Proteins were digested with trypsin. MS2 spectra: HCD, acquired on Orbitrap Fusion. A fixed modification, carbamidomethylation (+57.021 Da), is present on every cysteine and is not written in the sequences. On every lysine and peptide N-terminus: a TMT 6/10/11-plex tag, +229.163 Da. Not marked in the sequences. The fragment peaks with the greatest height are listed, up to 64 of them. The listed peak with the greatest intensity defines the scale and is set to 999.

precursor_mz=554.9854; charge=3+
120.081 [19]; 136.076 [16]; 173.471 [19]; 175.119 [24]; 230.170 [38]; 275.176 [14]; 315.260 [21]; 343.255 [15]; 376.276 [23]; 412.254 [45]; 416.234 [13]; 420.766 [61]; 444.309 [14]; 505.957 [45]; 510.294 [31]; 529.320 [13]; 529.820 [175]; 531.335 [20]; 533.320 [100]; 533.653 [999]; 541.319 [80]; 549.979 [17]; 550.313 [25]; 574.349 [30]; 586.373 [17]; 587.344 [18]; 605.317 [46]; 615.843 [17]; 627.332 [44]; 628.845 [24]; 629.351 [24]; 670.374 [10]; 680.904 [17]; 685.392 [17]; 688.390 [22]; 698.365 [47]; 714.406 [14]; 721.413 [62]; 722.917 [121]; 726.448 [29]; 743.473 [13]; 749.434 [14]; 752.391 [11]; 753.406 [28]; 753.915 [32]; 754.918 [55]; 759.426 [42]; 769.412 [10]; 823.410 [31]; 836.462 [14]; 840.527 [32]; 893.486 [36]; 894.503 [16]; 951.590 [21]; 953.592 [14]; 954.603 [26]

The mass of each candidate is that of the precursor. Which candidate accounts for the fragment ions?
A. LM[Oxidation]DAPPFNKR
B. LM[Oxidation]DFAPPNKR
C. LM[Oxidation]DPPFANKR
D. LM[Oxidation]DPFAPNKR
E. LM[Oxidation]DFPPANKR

It's B: LM[Oxidation]DFAPPNKR. Matched ions (b and y): 5 for A, 8 for B, 5 for C, 6 for D and 6 for E.

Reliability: confident, 99%
Matched peaks: 120.081: immonium F, 175.119: y1, 230.170: intact tag, 315.260: a1, 343.255: b1, 412.254: y5-NH3++, 420.766: y5++, 529.820: y7++, 533.653: prec-CH4SO+++, 541.319: b3-CH4SO, 605.317: b3, 688.390: b4-CH4SO, 726.448: y4-NH3, 743.473: y4, 752.391: b4, 759.426: b5-CH4SO, 840.527: y5